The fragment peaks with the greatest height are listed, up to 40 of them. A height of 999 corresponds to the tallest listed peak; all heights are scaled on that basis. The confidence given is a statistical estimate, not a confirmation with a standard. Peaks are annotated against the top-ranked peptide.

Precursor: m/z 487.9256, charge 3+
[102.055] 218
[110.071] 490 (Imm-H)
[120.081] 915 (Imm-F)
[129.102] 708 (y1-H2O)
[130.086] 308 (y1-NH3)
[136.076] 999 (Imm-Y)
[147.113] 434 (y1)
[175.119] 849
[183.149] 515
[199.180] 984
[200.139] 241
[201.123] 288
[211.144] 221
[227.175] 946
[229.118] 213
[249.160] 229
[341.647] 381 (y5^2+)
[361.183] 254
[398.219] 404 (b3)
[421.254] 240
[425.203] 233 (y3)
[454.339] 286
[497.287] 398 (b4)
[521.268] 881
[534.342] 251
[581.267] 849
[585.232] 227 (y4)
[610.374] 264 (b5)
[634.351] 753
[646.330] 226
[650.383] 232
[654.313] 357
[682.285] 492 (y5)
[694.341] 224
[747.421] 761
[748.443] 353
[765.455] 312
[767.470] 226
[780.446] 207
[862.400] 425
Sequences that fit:
1. IFHVIVAPC(cam)YDK [very strong, 99%]
Molecular formula: C69H104N16O17S; Monoisotopic mass: 1460.7486 Da; Mass error: +4.3 ppm; Matched intensity: 35%; Bond coverage: 7 of 11; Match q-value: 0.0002; Protein match: Nuclear prelamin A recognition factor (NARF, Q9UHQ1); Position in protein: 220-231; Organism: Homo sapiens; Order not fixed by the main ion series: I1-H3, V6-A7, Y10-D11

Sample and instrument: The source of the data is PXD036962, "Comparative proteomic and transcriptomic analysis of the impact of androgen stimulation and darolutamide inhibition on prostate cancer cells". The sample derives from Homo sapiens. Sample details: strain: VCaP; material: prostate cancer cell line. Enzyme used for proteolysis: trypsin. MS instrument: Q Exactive Plus | fragmentation: HCD.